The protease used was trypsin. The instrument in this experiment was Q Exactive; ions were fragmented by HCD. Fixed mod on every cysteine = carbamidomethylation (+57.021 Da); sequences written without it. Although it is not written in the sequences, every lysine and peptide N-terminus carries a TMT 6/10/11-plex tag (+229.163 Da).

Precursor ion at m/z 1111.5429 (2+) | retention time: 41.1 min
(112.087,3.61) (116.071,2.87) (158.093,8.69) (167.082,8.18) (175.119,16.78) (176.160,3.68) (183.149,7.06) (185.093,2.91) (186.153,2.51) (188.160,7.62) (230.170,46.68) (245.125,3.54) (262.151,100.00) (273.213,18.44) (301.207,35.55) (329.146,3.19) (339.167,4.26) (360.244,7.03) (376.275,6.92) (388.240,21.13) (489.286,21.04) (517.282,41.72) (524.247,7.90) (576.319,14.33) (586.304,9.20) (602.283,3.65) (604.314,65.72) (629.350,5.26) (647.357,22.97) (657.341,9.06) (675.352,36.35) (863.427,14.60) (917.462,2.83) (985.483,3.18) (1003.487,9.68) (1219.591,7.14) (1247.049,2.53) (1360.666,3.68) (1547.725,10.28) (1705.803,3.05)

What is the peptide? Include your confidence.
ASESAPSGSPSATPLEFDSR (confident, 99%)

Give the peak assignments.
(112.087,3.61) [imm. R-NH3] (116.071,2.87) [none] (158.093,8.69) [y1-NH3+] (167.082,8.18) [internal PS-H2O] (175.119,16.78) [y1+] (176.160,3.68) [none] (183.149,7.06) [none] (185.093,2.91) [internal PS] (186.153,2.51) [none] (188.160,7.62) [none] (230.170,46.68) [intact tag] (245.125,3.54) [y2-NH3+] (262.151,100.00) [y2+] (273.213,18.44) [a1+] (301.207,35.55) [b1+] (329.146,3.19) [internal PSGS] (339.167,4.26) [none] (360.244,7.03) [a2+] (376.275,6.92) [none] (388.240,21.13) [b2+] (489.286,21.04) [a3+] (517.282,41.72) [b3+] (524.247,7.90) [y4+] (576.319,14.33) [a4+] (586.304,9.20) [b4-H2O+] (602.283,3.65) [internal PLEFD] (604.314,65.72) [b4+] (629.350,5.26) [none] (647.357,22.97) [a5+] (657.341,9.06) [b5-H2O+] (675.352,36.35) [b5+] (863.427,14.60) [y7+] (917.462,2.83) [none] (985.483,3.18) [b9-H2O+] (1003.487,9.68) [b9+] (1219.591,7.14) [y11+] (1247.049,2.53) [none] (1360.666,3.68) [none] (1547.725,10.28) [y15+] (1705.803,3.05) [y17+]

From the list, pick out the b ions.
b1, b2, b3, b4, b5 and b9.

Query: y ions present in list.
y1, y2, y4, y7, y11, y15 and y17.

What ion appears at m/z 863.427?
m/z 863.427 = y7+; the last 7 residues (PLEFDSR), charge 1+.

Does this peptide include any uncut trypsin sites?
No missed sites.